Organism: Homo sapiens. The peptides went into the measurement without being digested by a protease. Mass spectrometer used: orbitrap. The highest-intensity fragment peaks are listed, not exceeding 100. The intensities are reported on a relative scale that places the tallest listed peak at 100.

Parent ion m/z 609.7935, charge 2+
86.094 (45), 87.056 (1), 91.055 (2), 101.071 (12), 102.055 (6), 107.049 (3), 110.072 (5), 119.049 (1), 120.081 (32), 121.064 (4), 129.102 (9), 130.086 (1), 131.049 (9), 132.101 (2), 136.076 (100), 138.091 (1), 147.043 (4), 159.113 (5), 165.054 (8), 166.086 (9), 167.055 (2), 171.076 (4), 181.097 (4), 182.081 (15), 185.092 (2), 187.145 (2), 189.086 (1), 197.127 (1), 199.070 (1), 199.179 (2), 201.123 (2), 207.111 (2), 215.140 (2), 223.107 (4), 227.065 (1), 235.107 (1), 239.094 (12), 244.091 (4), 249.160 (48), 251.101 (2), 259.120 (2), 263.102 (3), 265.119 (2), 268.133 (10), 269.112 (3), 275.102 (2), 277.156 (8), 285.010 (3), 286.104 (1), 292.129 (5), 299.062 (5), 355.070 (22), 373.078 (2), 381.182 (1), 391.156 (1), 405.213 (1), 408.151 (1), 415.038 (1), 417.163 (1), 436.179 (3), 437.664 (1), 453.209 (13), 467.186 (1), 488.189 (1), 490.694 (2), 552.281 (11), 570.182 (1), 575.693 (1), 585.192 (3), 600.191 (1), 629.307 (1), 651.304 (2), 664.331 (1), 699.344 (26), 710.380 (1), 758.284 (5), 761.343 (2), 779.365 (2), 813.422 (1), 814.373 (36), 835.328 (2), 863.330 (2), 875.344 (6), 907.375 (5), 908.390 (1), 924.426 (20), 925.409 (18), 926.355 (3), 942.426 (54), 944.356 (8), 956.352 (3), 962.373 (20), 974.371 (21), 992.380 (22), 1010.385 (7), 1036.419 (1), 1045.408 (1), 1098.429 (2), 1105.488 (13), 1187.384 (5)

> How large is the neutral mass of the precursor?
1217.572 Da [(m/z − 1.00728) × 2].

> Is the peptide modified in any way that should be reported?
No modifications to list.

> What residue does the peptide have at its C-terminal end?
That is tyrosine (Y).

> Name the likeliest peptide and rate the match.
LYQDFVRDY
Probability: 0.99
Alternatives: none

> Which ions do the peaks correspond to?
y1 182.08; y3 453.21; y4 552.28; y5 699.34; y6 814.37; y7 942.43; y8 1105.49; b2 277.16; b3 405.21; y3-NH3 436.18; y4-NH3^2+ 268.13; y7-H2O 924.43; y7-NH3 925.41; a2 249.16; int. DF-CO 235.11; int. QD 244.09; int. DF 263.10; int. YQ 292.13; immonium L/I 86.09; immonium Q 101.07; immonium F 120.08; immonium Y 136.08

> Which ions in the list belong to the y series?
y1, y3, y4, y5, y6, y7 and y8.

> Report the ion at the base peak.
What appears at m/z 136.076 is immonium Y, namely the immonium ion of tyrosine.

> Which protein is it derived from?
Gamma-enolase (ENO2, P09104), residues 279 to 287.

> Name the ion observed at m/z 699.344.
mz=699.344; ion=y5; description=the last 5 residues (FVRDY), charge 1+